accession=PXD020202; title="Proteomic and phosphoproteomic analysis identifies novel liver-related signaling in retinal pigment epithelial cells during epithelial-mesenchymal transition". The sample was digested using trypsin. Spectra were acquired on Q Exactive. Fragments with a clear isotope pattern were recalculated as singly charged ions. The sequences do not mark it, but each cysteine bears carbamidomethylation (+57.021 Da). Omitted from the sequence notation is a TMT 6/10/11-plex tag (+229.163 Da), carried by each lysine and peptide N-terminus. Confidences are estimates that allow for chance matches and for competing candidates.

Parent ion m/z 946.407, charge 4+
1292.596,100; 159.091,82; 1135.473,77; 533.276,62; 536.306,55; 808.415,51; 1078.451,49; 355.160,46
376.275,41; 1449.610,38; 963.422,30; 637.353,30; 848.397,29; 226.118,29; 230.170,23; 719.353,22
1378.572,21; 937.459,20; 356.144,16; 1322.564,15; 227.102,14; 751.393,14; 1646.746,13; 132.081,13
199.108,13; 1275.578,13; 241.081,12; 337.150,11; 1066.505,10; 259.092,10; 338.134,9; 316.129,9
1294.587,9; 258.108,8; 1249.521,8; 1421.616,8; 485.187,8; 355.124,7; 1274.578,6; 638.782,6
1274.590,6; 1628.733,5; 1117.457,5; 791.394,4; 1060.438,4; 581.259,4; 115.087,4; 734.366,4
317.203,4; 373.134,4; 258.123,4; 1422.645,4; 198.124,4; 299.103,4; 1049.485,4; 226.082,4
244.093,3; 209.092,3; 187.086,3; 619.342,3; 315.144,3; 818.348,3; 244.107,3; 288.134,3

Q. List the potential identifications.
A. STDWEDDGWGAWEENEPQEPEEEGNTCK
Confidence in the match: firm

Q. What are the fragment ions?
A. 1292.596: y9, 159.091: imm(W), 1135.473: b8, 533.276: b3, 536.306: y2, 808.415: y5, 1078.451: b7, 355.160: int. EPQ, 376.275: y1, 1449.610: b11, 963.422: b6, 637.353: y3, 848.397: b5, 226.118: int. PQ, 230.170: whole tag, 719.353: b4, 1378.572: b10, 937.459: y6, 356.144: int. EPE, 227.102: int. EP, 751.393: y4, 1646.746: y12, 199.108: int. EP-CO, 1275.578: y9-NH3, 241.081: int. EE-H2O, 337.150: int. EPQ-H2O, 1066.505: y7, 259.092: int. EE, 338.134: int. EPE-H2O, 316.129: int. WE, 258.108: int. QE, 1421.616: a11, 485.187: int. EPEE, 355.124: int. EEN-H2O, 1274.590: y9-H2O, 1628.733: y12-H2O, 1117.457: b8-H2O, 791.394: y5-NH3, 1060.438: b7-H2O, 581.259: int. PQEPE, 734.366: y4-NH3, 317.203: b1, 373.134: int. EEN, 258.123: int. AW, 198.124: int. PQ-CO, 226.082: int. EN-H2O, 244.093: int. EN, 209.092: int. EP-H2O, 619.342: y3-H2O, 315.144: int. WGA, 244.107: int. GW, 288.134: int. WE-CO

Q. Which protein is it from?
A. Rab3 GTPase-activating protein non-catalytic subunit (RAB3GAP2, Q9H2M9), residues 41 to 68.

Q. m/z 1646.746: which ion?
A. The m/z 1646.746 peak is y12, meaning the last 12 residues (PQEPEEEGNTCK), charge 1+.

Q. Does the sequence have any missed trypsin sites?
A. Missed cleavages: none.